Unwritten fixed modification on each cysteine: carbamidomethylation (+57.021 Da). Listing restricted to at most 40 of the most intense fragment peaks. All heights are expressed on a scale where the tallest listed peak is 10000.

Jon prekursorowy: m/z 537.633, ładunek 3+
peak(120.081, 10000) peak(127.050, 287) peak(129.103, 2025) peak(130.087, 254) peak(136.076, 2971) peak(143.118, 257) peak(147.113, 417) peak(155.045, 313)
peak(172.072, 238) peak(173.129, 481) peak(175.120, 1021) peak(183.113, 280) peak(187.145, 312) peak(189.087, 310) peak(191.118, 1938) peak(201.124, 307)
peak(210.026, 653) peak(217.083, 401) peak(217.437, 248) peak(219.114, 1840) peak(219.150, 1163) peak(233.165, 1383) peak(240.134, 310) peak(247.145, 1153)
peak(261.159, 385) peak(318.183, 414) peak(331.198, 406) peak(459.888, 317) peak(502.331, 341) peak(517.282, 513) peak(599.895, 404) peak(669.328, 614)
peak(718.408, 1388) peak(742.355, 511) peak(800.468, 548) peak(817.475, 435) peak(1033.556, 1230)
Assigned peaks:
120.081: imm F
129.103: y1-H2O
191.118: a2
219.114: b2
718.408: y6
233.165: FL-CO internal
1033.556: y9
219.150: VF-CO internal
247.145: VF internal
517.282: y9^2
173.129: LS-CO internal
817.475: y7
147.113: y1
318.183: b3
217.083: SE internal
261.159: FL internal
502.331: y4
189.087: SE-CO internal
201.124: LS internal
183.113: LS-H2O internal
130.087: y1-NH3
Peptide call: FAVFLSEVSENKLK
Match confidence: confident
Theoretical neutral mass: 1609.8716 Da
Intensity explained: 74%
Bonds covered: 7 of 13
From protein: Volume-regulated anion channel subunit LRRC8C (Lrrc8c, Q8R502)
Measured neutral mass: 1609.877 Da
Stretches of unproven order: F1-A2, F4-L5, S6-E7, S9-E10, N11-L13

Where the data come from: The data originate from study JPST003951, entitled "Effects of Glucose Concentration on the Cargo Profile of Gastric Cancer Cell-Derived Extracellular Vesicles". Organism: Mus musculus. Experimental condition: strain: GAN-KP gastric cancer cells; material: extracellular vesicles from conditioned medium. The proteins had been digested by trypsin. Instrument: Q Exactive.